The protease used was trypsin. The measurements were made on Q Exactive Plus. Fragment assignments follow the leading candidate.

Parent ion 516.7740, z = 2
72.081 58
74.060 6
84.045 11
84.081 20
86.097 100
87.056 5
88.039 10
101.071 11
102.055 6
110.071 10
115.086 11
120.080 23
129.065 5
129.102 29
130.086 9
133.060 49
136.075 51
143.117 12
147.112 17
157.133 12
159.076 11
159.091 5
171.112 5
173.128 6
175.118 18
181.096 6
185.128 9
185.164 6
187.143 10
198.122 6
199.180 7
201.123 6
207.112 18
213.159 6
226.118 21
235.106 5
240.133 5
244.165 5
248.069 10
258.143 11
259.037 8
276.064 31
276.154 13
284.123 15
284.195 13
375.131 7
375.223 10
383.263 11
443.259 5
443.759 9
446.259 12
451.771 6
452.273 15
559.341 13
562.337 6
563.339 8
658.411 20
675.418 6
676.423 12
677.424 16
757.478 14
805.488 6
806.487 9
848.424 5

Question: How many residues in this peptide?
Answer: Length: 9 residues.

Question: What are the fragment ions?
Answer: imm L/I = 86.097, imm V = 72.081, b(2) = 276.064, y(1)-H2O = 129.102, imm K-NH3 = 84.081, y(6) = 658.411, y(1) = 147.112, y(7) = 757.478, y(2) = 276.154, internal-VLA = 284.195, y(5) = 559.341, y(4) = 446.259, imm E-H2O = 84.045, internal-VVLA = 383.263, y(2)-H2O = 258.143, a(1) = 88.039, y(3) = 375.223, a(2) = 248.069, y(1)-NH3 = 130.086, b(3) = 375.131, imm E = 102.055

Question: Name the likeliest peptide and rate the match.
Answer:
- DC[Carbamidomethyl]VVLAVEK | 99%